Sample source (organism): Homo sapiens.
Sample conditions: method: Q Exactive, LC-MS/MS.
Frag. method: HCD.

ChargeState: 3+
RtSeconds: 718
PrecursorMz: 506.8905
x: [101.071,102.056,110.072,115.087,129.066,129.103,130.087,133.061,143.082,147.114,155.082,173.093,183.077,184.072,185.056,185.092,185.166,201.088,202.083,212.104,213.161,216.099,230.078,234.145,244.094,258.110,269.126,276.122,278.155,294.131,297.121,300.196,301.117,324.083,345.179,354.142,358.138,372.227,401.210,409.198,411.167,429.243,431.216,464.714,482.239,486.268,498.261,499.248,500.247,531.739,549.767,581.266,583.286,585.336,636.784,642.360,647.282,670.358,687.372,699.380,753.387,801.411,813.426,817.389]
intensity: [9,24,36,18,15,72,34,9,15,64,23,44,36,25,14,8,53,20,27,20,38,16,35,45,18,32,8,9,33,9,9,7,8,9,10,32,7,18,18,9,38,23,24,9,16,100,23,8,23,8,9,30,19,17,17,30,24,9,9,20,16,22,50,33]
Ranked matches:
#1 NDQTNEGIM[+15.9949]HESK [confident, 99%]
Modified residues: oxidation on M9
Chemical formula: C59H95N19O26S
Protein: Carbamoyl-phosphate synthase [ammonia], mitochondrial (CPS1, P31327)
Position in protein: 357-369
Organism: Homo sapiens
Neutral mass: 1517.650 Da
Peak annotations:
101.07: immonium Q
102.06: immonium E
110.07: immonium H
129.10: y1-H2O
130.09: y1-NH3
147.11: y1
173.09: y3-H2O²⁺
202.08: a2
230.08: b2
234.15: y2
301.12: internal-NEG
345.18: y3-H2O
354.14: internal-HES
358.14: b3
409.20: y7²⁺
464.71: y8-H2O²⁺
482.24: y4-H2O
500.25: y4
581.27: y10²⁺
583.29: y5-CH4SO
636.78: y11-NH3²⁺
647.28: y5
753.39: y7-CH4SO
817.39: y7